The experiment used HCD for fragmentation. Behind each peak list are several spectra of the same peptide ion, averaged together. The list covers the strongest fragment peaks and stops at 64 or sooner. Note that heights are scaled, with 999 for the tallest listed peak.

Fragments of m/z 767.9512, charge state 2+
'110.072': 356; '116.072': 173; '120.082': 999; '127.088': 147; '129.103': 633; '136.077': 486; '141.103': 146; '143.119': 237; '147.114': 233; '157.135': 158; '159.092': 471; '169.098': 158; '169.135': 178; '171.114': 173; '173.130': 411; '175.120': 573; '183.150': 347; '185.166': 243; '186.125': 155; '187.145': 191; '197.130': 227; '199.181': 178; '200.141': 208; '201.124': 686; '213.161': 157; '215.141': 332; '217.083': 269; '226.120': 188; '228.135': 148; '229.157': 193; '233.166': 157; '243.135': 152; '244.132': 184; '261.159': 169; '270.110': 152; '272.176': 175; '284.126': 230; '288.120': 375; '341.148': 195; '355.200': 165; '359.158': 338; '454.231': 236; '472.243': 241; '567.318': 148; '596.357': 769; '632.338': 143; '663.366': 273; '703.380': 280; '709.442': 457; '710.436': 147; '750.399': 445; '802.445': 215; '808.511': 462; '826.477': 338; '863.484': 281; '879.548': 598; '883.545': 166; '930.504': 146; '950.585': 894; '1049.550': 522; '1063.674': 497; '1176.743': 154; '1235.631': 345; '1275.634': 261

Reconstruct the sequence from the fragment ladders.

The precursor ion at m/z 767.9512 carries charge 2+, so its neutral mass is 1533.888 Da.

Stepping through the y ions from the C-terminus, beginning from water plus a proton (19.018):
y1 175.120: +156.102 = R
y? 596.357: +421.237 = a gap, not read here
y? 709.442: +113.085 = L/I
y? 808.511: +99.069 = V
y? 879.548: +71.037 = A
y? 950.585: +71.037 = A
y? 1063.674: +113.089 = L/I
y? 1176.743: +113.069 = L/I
From: last y ion; to: whole peptide (MH+); difference: 358.15 = a gap, not read here

The b ions, taken from the N-terminus, build up from a proton (1.007):
b2 217.083: +216.076 = maybe C + L/I, or D + T, or E + S; order not shown
b3 288.120: +71.037 = A
b4 359.158: +71.038 = A
b5 472.243: +113.085 = L/I
b? 826.477: +354.234 = a gap, not read here

That gives {216.076}AALLAAVL{421.237}R; these steps do not settle the rest. I and L are not distinguished.

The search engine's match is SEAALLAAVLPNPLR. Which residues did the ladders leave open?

SE weighs 216.075, for the gap of 216.076.
PNPL weighs 421.233, for the gap of 421.237.
Total: 1533.888 Da calculated, 1533.888 Da from the precursor.

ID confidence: 99%
Interpreted peaks: 175.120: y1, 217.083: b2, 270.110: b3-H2O, 288.120: b3, 341.148: b4-H2O, 359.158: b4, 454.231: b5-H2O, 472.243: b5, 567.318: b6-H2O, 596.357: y5, 709.442: y6, 710.436: y6 isotope, 808.511: y7, 826.477: b9, 879.548: y8, 950.585: y9, 1063.674: y10, 1176.743: y11